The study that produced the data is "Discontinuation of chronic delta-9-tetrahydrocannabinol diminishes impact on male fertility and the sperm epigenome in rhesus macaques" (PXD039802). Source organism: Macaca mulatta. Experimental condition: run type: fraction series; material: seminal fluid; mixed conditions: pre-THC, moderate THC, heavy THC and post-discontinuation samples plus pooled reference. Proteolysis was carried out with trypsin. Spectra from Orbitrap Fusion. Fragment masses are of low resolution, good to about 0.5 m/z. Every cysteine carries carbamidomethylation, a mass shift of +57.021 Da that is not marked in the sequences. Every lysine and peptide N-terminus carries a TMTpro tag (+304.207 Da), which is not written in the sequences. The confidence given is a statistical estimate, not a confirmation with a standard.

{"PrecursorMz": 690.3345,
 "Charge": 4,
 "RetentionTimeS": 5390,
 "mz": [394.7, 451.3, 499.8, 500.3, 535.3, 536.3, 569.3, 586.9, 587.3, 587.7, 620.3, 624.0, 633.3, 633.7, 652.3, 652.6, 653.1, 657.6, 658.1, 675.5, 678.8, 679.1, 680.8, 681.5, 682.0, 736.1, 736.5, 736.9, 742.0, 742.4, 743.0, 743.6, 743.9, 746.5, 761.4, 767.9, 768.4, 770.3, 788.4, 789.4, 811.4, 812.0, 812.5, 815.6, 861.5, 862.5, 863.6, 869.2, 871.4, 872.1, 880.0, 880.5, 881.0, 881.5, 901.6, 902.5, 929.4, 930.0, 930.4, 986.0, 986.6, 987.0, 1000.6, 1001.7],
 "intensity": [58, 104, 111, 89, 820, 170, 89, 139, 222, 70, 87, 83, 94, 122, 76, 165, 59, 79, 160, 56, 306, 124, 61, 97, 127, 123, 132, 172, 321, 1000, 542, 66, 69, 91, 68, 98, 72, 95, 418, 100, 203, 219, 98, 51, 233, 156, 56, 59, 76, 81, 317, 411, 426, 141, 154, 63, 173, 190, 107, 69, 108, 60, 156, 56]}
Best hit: DDPGVLVHSCNFDHGLCGWIR
Confidence: almost certain, 99%
Modified residues: only the fixed ones | Intensity explained: 45% | Bond coverage: 8 of 20 | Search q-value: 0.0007 | Neutral mass: 2757.309 Da
Interpreted peaks: 499.8 is y8²⁺ | 535.3 is b2 | 536.3 is b2 isotope | 569.3 is b8²⁺ | 742.4 is y19³⁺ | 767.9 is y12²⁺ | 788.4 is b5 | 789.4 is b5 isotope | 811.4 is y13²⁺ | 861.5 is y7 | 862.5 is y7 isotope | 880.0 is y14²⁺ | 881.0 is b13²⁺ | 901.6 is b6 | 902.5 is b6 isotope | 929.4 is y15²⁺ | 986.0 is y16²⁺ | 1000.6 is b7 | 1001.7 is b7 isotope